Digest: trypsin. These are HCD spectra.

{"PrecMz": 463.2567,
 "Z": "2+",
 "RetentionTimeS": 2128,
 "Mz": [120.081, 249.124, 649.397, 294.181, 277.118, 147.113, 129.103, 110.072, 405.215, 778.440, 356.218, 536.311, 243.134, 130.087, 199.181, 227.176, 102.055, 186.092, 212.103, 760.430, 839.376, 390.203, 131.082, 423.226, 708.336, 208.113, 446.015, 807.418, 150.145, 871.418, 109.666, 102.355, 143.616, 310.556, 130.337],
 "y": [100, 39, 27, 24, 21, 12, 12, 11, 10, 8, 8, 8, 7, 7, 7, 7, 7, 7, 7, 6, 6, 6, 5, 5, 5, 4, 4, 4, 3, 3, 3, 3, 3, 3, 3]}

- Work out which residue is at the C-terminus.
  K (lysine).

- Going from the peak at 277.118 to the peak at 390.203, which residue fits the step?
  The distance between the peaks is 113.085, which fits the residue mass of leucine or isoleucine (L/I), 113.084.

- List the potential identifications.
  1. FELLEFK: 99%

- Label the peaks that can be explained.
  {"Imm-E": 102.055, "Imm-F": 120.081, "y1-H2O": 129.103, "y1-NH3": 130.087, "y1": 147.113, "internal LL-CO": 199.181, "internal LL": 227.176, "internal EL": 243.134, "a2": 249.124, "b2": 277.118, "y2": 294.181, "internal ELL": 356.218, "b3": 390.203, "y3-H2O": 405.215, "y3": 423.226, "y4": 536.311, "y5": 649.397, "y6-H2O": 760.430, "y6": 778.440}